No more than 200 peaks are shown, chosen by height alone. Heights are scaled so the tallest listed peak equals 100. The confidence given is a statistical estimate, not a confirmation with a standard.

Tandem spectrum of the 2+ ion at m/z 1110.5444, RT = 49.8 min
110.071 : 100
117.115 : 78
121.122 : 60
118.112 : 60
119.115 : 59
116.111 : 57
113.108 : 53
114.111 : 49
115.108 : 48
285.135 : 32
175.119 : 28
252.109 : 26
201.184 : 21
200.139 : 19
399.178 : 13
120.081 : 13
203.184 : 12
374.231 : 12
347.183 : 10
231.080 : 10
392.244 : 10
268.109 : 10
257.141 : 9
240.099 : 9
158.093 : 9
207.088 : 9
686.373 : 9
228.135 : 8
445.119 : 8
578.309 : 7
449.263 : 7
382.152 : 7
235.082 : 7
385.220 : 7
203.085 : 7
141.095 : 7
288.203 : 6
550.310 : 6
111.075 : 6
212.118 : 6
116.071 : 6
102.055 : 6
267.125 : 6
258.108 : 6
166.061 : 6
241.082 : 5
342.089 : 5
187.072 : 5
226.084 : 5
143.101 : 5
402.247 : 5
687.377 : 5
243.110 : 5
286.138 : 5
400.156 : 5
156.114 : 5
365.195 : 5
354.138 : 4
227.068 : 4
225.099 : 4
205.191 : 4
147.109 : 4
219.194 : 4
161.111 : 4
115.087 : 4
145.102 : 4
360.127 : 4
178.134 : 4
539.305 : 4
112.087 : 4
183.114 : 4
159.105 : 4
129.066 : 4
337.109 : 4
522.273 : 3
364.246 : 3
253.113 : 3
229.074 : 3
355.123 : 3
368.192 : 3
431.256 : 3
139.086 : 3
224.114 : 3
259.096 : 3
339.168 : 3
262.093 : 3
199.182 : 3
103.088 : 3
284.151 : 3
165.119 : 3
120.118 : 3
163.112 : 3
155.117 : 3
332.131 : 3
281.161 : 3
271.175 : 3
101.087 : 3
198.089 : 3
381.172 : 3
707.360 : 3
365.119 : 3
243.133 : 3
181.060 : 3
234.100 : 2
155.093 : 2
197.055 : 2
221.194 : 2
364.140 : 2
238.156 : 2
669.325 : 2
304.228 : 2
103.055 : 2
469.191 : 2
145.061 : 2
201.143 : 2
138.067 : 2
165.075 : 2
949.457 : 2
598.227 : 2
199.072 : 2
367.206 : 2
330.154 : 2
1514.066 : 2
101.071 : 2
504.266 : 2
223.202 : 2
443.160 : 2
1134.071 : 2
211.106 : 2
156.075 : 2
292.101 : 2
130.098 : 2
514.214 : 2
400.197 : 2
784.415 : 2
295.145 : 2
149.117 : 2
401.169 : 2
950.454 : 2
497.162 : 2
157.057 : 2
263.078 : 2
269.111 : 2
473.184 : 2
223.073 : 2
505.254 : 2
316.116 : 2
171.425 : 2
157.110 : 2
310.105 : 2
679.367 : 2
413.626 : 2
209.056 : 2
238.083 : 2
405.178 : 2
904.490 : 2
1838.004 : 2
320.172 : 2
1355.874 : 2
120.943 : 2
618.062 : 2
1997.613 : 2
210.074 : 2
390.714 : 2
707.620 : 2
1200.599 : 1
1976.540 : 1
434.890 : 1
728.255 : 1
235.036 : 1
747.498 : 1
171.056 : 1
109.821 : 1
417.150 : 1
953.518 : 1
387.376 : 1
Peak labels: 110.071 immonium H, 117.115 tag reporter, 121.122 tag reporter, 118.112 tag reporter, 119.115 tag reporter, 116.111 tag reporter, 113.108 tag reporter, 114.111 tag reporter, 115.108 tag reporter, 175.119 y1, 399.178 int(FHN), 392.244 b1, 158.093 y1-NH3, 686.373 y5, 578.309 b3, 449.263 b2, 385.220 y3-NH3, 288.203 y2, 550.310 a3, 111.075 immonium H isotope, 102.055 immonium E, 402.247 y3, 687.377 y5 isotope, 400.156 int(DFH), 365.195 int(HNL), 539.305 y4, 112.087 immonium R-NH3, 364.246 a1, 431.256 b2-H2O, 120.118 tag reporter, 271.175 y2-NH3, 949.457 b6, 101.071 immonium Q, 950.454 b6 isotope, 473.184 int(IEDD), 316.116 int(GEE), 157.110 y1-H2O
Top hit: [iTRAQ8plex]-SGEEQNLIEDDFHNLR, almost certain
Modifications: an iTRAQ 8-plex tag on the N-terminus | Chemical formula: C87[13C]7H146N27[15N]O34 | Precursor mass error: -0.9 ppm | Intensity explained: 56% | Protein: Mucin-13 (Muc13, P97881) | Protein positions: 490-505 | Residues the ladder does not order: E4-N6, L7-D11

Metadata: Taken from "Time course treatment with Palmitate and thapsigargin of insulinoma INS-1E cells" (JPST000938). Taxon: Rattus rattus. Sample details: material: INS-1E insulinoma cells; strain: INS-1E. Digestion: trypsin. For these measurements the instrument was LTQ Orbitrap Velos and fragmentation was done by HCD.